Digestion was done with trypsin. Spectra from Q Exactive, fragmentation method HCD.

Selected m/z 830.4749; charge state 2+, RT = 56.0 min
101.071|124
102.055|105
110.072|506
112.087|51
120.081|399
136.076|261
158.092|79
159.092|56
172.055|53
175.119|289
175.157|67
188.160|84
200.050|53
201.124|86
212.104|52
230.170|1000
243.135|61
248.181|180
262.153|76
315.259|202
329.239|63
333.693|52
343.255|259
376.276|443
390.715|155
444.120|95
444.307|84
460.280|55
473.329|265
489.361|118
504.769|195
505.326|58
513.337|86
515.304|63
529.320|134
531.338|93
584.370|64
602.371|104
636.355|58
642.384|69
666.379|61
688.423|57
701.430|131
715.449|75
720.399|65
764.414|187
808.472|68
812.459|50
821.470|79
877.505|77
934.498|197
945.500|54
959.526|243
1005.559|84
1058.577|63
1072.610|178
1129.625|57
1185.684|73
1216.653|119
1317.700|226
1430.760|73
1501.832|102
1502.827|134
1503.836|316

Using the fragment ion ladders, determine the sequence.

The neutral mass of the precursor (m/z 830.4749, 2+) is 1658.935 Da.

y series (read from the C-terminus; start 19.018, water plus a proton):
y1 175.119: +156.101 = R
y 701.430: +526.311 = unidentified residues
y 945.500: +244.070 = tentatively D + E, or M(+15.99) + P, order unknown
y 1058.577: +113.077 = L/I
y 1129.625: +71.048 = A
y 1216.653: +87.028 = S
y 1317.700: +101.047 = T
Spacing between the final y ion and MH+: 342.24 = L/I with the terminal +229.16

Reading the b ions from the N-terminus, with a proton (1.007) as the start:
b1 343.255: +342.248 = L/I with the terminal +229.16
b2 444.307: +101.052 = T
b3 531.338: +87.031 = S
b4 602.371: +71.033 = A
b5 715.449: +113.078 = L/I
b7 959.526: +244.077 = tentatively D + E, or M(+15.99) + P, order unknown
b8 1072.610: +113.084 = L/I
b9 1185.684: +113.074 = L/I

From b 1185.684, y 175.119 and the neutral mass: 300.15 = unidentified residues

What the steps support is (tmt)-LTSAL{244.077}LL{300.15}R; they leave the rest open. Mass does not tell L from I, so L stands for either.

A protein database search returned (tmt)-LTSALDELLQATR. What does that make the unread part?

244.077: DE, 244.070 by calculation
300.15: QAT, 300.143 by calculation
The whole peptide comes to 1658.941 Da, against 1658.935 measured.

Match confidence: 0.99
Explained peaks:
mz,ion
175.119,y1
701.430,y6
945.500,y8
1058.577,y9
1129.625,y10
1216.653,y11
1317.700,y12
343.255,b1
444.307,b2
531.338,b3
602.371,b4
715.449,b5
959.526,b7
1072.610,b8
1185.684,b9
158.092,y1-NH3
315.259,a1
821.470,precursor-H2O^2
101.071,Q immonium
102.055,E immonium
112.087,R-NH3 immonium
230.170,cleaved tag